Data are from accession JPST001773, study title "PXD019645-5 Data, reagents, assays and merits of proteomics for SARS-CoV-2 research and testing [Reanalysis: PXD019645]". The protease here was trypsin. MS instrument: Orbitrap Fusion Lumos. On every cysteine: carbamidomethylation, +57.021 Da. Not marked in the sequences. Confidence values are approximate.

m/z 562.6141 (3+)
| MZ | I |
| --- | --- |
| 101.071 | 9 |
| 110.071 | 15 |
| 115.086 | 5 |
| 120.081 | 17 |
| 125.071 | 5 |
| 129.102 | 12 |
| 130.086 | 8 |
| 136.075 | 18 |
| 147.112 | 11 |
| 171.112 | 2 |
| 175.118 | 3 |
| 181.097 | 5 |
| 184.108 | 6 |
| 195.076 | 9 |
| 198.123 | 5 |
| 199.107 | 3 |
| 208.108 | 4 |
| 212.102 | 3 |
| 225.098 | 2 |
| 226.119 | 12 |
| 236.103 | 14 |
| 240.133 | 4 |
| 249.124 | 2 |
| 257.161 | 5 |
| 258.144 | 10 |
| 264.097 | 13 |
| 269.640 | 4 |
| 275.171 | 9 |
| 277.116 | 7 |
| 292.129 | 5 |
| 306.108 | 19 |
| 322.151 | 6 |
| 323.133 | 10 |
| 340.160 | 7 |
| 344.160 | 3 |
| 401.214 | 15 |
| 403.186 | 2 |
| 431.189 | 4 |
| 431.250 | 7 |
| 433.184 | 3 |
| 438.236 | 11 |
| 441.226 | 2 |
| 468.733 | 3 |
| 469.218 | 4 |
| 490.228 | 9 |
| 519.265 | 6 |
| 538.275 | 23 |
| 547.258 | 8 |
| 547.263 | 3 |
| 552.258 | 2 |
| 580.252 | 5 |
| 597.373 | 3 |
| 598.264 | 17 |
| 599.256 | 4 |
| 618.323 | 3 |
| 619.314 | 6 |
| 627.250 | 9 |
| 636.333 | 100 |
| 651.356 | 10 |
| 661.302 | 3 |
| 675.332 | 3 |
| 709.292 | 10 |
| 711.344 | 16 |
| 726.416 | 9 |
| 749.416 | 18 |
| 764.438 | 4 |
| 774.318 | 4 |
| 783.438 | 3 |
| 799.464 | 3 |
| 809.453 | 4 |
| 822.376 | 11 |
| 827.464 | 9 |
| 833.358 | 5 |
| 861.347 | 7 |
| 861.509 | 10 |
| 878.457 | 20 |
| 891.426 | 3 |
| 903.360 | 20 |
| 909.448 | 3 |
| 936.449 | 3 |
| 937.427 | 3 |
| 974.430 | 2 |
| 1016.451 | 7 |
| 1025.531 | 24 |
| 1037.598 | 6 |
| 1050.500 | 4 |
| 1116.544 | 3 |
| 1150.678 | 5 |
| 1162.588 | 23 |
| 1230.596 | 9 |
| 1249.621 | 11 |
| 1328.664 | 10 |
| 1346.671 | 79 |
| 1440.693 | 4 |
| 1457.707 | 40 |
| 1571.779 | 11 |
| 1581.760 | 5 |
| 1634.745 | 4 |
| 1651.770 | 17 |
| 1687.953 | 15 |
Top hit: NPQPSHFELPTYQK
Estimated confidence: 0.99
Next best: none
Mods: none; Calculated mass: 1684.8209 Da; Backbone bonds with an ion: 12 of 13; Measured neutral mass: 1684.820 Da
Peak identities: {"Q immonium": 101.071, "H immonium": 110.071, "F immonium": 120.081, "y1-H2O": 129.102, "y1-NH3": 130.086, "Y immonium": 136.075, "y1": 147.112, "internal PT-CO": 171.112, "internal PT-H2O": 181.097, "a2": 184.108, "b2-NH3": 195.076, "internal PQ-CO": 198.123, "internal PT": 199.107, "b2": 212.102, "internal SH": 225.098, "internal PQ": 226.119, "internal FE-CO": 249.124, "y2-H2O": 257.161, "y2-NH3": 258.144, "y2": 275.171, "internal FE": 277.116, "internal YQ": 292.129, "b3-H2O": 322.151, "b3-NH3": 323.133, "b3": 340.160, "y3": 438.236, "b8^2": 469.218, "internal PTYQ": 490.228, "internal PQPSH": 547.263, "internal PSHFE": 598.264, "y5-H2O": 618.323, "y5-NH3": 619.314, "y5": 636.333, "b6": 661.302, "internal PSHFEL": 711.344, "y6": 749.416, "y7": 878.457, "b8": 937.427, "y8": 1025.531, "b9": 1050.500, "y9": 1162.588, "b11-H2O": 1230.596, "y10": 1249.621, "y11-H2O": 1328.664, "y11": 1346.671, "y12-NH3": 1457.707, "y13": 1571.779}